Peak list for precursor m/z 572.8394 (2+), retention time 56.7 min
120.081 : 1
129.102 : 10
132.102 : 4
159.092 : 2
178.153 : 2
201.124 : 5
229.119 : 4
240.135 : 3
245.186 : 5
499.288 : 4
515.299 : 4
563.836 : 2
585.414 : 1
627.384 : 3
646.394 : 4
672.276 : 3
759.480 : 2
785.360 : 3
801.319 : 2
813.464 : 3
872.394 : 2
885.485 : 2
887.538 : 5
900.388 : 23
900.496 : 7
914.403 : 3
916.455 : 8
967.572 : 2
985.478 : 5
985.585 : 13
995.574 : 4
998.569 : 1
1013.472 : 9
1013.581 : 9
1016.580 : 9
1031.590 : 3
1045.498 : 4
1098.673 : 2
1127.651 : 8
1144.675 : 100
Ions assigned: 132.102 (y1 +L); 245.186 (y2 +L); 646.394 (y5 +KWS); 759.480 (y6 +I); 887.538 (y7 +Q); 1016.580 (y8 +E); 499.288 (b4); 627.384 (b5 +K); 813.464 (b6 +W); 900.496 (b7 +S); 1013.581 (b8 +L); 998.569 (y8-18); 240.135 (b2-18); 995.574 (b8-18); 985.585 (a8); 563.836 (precursor-18^2); 1144.675 (precursor); 515.299 (internal IKWS); 159.092 (imm. W)
Peptide call: KEQIKWSLL
How sure: secure
Other possibilities: none found
Monoisotopic mass: 1143.6652 Da
Precursor mass error: -0.8 ppm
Matched intensity: 65%
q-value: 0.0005
Precursor neutral mass: 1143.664 Da

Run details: Taxonomy: Homo sapiens. Conditions of this sample: strain: ECN90 beta-cell line; material: pancreatic beta cells; treatment: interferon-alpha; fraction: even HPLC fractions pool. Was there a digestion step? No, the peptides were measured without protease treatment. MS used: Q Exactive HF.